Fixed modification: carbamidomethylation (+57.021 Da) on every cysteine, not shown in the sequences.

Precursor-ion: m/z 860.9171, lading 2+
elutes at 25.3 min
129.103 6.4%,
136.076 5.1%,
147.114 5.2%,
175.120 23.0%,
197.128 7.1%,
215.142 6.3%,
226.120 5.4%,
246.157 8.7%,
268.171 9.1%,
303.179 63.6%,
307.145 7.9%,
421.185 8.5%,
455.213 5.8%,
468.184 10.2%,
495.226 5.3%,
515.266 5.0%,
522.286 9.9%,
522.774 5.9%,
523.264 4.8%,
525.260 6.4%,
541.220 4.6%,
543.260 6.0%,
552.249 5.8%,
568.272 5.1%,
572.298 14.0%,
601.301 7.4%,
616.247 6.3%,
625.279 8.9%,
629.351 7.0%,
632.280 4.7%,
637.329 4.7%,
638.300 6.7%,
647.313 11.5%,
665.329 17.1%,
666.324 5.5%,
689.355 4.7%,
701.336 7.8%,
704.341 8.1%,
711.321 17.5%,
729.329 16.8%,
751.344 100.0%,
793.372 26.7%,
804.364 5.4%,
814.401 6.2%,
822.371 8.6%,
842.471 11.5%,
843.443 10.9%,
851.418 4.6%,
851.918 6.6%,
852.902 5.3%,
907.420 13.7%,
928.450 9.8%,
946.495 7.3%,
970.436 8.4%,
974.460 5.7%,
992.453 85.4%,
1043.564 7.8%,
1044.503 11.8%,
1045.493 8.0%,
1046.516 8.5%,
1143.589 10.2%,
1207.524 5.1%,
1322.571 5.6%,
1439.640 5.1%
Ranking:
  LTALDYHNPAGFNCK (very strong, 99%)
PTMs: only the fixed ones
Formula: C76H113N21O23S
Calculated monoisotopic mass: 1719.8039 Da
Mass error: +9.2 ppm
Share of listed intensity explained: 18%
Bonds covered: 10 of 14
Species: Homo sapiens
Order not shown by the fragments: A3-L4, Y6-H7, P9-A10, G11-F12
Fragment assignments:
793.372 → y7
907.420 → y8
928.450 → b8
625.279 → y5
421.185 → y3
307.145 → y2
197.128 → b2-H2O
851.918 → p-H2O(2+)
129.103 → y1-H2O
215.142 → b2
814.401 → b7
1322.571 → y11
804.364 → y14(2+)
147.114 → y1
568.272 → b11-H2O(2+)
1207.524 → y10
136.076 → Imm-Y

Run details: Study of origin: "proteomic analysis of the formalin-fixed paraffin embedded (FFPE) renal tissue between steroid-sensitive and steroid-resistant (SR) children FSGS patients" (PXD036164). Biological source: Homo sapiens. Digest: trypsin. MS/MS on Q Exactive HF, fragmentation by HCD.